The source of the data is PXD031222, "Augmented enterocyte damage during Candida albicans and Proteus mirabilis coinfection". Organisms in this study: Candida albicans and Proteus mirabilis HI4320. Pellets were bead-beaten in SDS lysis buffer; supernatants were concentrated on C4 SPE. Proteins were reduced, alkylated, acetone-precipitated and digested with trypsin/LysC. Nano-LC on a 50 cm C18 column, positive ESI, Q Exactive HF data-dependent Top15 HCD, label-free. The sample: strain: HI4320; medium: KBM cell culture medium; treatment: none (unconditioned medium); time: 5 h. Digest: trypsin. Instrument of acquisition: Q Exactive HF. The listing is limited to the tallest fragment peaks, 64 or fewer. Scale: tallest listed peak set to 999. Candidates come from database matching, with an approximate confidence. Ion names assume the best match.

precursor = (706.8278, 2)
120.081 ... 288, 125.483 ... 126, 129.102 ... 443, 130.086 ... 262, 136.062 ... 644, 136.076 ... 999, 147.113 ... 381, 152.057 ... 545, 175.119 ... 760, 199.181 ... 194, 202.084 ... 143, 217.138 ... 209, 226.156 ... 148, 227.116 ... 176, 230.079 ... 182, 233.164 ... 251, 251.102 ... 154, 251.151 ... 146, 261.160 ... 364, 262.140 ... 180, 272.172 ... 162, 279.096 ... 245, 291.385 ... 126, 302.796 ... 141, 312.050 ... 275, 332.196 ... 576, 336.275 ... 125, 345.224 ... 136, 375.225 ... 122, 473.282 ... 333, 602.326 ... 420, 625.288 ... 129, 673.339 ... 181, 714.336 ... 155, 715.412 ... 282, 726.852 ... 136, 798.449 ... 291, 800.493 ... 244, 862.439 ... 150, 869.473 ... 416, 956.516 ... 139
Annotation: 136.076 -> Imm-Y, 175.119 -> y1, 251.102 -> a2, 279.096 -> b2, 345.224 -> y3, 473.282 -> y4, 602.326 -> y5, 625.288 -> y11²⁺, 715.412 -> y6, 798.449 -> y7-CH4SO, 862.439 -> y7, 956.516 -> y9-CH4SO
Putative peptide: YDNSAM(+15.99)IEQAVR
Certainty: 0.99
Not ruled out: none
Formula: C58H93N17O22S
Precursor mass error: +0.6 ppm
Bonds covered: 8 of 11
Protein match: Exported protein (PMI1297, B4EVY8)
Species: Proteus mirabilis
Measured neutral mass: 1411.641 Da
Residues the ladder does not order: N3-A5, A10-V11